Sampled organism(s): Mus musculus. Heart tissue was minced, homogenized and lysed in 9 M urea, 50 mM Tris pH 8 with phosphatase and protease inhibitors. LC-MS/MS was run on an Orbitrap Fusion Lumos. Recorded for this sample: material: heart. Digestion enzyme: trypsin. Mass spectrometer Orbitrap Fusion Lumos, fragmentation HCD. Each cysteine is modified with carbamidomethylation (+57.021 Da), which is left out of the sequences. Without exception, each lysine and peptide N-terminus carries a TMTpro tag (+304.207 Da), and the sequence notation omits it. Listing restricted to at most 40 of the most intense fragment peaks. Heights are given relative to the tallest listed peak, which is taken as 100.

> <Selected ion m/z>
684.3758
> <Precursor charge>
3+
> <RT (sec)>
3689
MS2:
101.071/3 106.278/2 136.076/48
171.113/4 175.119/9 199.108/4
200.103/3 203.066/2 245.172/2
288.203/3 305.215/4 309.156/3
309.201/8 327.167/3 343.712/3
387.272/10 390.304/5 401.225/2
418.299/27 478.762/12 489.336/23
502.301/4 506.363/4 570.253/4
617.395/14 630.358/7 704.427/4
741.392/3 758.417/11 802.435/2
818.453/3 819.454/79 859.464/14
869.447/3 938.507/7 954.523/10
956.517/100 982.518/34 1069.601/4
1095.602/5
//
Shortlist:
* IAQSDYIPTQQDVLR | very strong, 99%
Modified residues: only the fixed ones
Theoretical neutral mass: 2050.1020 Da
Error: +1.8 ppm
Bond coverage: 14 of 14
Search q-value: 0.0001
Organism: Mus musculus
Neutral mass: 2050.106 Da
Residues the ladder does not order: none
Marked peaks: Q immonium = 101.071 | Y immonium = 136.076 | int. PT-CO = 171.113 | y1 = 175.119 | int. PT = 199.108 | int. AQ = 200.103 | int. SD = 203.066 | y2 = 288.203 | cleaved tag = 305.215 | int. PTQ-H2O = 309.156 | int. PTQ = 327.167 | y3 = 387.272 | a1 = 390.304 | b1 = 418.299 | y8++ = 478.762 | b2 = 489.336 | y4 = 502.301 | int. PTQQD = 570.253 | b3 = 617.395 | y5 = 630.358 | b4 = 704.427 | y6-NH3 = 741.392 | y6 = 758.417 | b5-NH3 = 802.435 | b5 = 819.454 | y7 = 859.464 | y8-H2O = 938.507 | a6 = 954.523 | y8 = 956.517 | b6 = 982.518 | y9 = 1069.601 | b7 = 1095.602